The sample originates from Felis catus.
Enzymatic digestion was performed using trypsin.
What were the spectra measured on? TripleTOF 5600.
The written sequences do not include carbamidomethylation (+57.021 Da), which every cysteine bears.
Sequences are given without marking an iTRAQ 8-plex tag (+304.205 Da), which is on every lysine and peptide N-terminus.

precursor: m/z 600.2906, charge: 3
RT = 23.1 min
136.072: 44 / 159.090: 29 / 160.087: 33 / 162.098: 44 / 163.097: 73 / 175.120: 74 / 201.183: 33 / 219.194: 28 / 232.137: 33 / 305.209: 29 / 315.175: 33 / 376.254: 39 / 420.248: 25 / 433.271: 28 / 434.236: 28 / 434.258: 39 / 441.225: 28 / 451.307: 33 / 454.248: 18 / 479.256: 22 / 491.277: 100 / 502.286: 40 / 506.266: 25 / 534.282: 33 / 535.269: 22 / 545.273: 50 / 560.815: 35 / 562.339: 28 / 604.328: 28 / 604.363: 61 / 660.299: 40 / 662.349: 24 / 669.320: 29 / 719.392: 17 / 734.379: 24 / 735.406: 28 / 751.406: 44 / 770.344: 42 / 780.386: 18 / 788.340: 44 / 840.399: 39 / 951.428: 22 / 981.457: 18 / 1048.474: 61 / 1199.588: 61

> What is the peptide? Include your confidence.
1. ADLM(+15.99)PYQDSPEGR	secure, 99%

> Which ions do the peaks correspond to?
{"b2": 491.277, "y1": 175.120, "y9": 1048.474, "b3": 604.363, "y5": 545.273, "b4": 751.406, "y7": 788.340, "y7-H2O": 770.344, "y6": 660.299, "b1": 376.254, "y2": 232.137, "y8": 951.428}

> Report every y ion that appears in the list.
y1, y2, y5, y6, y7, y8 and y9.

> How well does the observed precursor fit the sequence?
The theoretical value, m/z 600.2909, yields a relative error of -0.6 ppm.

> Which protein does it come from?
General transcription factor IIIC subunit 2 (GTF3C2, A0ABI7X5F4), residues 757 to 769.